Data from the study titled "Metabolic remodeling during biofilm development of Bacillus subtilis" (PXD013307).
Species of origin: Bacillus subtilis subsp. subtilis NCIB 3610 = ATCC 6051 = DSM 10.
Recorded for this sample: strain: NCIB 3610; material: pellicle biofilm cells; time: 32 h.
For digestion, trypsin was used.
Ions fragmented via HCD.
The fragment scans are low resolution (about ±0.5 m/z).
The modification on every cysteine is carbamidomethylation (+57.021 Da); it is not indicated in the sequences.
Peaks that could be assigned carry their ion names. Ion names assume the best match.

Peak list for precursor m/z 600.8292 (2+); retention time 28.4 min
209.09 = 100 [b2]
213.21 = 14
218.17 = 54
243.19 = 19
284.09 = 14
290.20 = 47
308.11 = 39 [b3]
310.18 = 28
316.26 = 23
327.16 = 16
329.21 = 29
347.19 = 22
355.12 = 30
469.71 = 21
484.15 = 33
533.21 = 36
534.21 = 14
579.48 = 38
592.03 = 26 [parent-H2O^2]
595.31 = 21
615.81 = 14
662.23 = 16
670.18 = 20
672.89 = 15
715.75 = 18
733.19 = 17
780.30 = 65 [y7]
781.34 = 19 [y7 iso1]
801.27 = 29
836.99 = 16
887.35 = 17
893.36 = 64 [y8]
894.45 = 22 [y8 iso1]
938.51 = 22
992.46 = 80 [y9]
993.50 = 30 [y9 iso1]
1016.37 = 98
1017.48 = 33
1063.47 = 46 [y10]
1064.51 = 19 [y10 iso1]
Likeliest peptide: HAVLGYSNALR (fairly confident, 90%)
Mods: none | Elemental formula: C53H85N17O15 | Precursor error: +2.3 ppm | Protein: Uncharacterized oxidoreductase YqjQ (yqjQ, P54554) | Protein positions: 157-167 | Measured neutral mass: 1199.644 Da